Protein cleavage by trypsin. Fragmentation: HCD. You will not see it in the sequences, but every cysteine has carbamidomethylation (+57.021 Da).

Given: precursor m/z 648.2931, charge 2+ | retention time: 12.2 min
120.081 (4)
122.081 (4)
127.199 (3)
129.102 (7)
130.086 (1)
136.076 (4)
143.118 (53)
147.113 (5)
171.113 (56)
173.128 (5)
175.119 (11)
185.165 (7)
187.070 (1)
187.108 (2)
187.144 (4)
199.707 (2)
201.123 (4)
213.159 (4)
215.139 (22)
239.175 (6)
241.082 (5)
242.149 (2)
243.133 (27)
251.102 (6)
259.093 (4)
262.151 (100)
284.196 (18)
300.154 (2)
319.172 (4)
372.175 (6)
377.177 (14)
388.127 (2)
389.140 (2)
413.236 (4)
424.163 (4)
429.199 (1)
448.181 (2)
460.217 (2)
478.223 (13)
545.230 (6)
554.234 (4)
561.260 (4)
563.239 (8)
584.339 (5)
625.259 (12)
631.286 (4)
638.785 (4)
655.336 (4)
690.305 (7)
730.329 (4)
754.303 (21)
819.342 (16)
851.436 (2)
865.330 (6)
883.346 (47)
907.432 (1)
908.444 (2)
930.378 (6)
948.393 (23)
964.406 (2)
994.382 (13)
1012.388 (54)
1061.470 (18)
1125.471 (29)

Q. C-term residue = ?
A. Arginine (R)

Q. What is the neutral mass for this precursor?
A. With 1.00728 as the proton mass, (m/z − 1.00728) × 2 = 1294.572 Da.

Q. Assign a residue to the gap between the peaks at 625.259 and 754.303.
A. Delta = 129.044; match: glutamate (E) (residue mass 129.043).

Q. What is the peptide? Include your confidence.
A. AVIEEEM(ox)TN(deam)SR
ID confidence: 99%
Lower-ranked matches: -

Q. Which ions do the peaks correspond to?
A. 143.118: a2; 171.113: b2; 175.119: y1; 185.165: internal-VI-CO; 213.159: internal-VI; 215.139: internal-IE-CO; 241.082: internal-EE-H2O; 243.133: internal-IE; 259.093: internal-EE; 262.151: y2; 284.196: b3; 372.175: internal-IEE; 377.177: y3; 413.236: b4; 460.217: y4-H2O; 478.223: y4; 554.234: y9-H2O++; 561.260: y5-CH4SO; 563.239: y9++; 625.259: y5; 690.305: y6-CH4SO; 754.303: y6; 819.342: y7-CH4SO; 865.330: y7-H2O; 883.346: y7; 948.393: y8-CH4SO; 994.382: y8-H2O; 1012.388: y8; 1061.470: y9-CH4SO; 1125.471: y9

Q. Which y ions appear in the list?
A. y1, y2, y3, y4, y5, y6, y7, y8 and y9.

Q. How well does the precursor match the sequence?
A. Taking 648.2928 as the calculated m/z, the error equals +0.4 ppm.

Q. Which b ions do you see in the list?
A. b2, b3 and b4.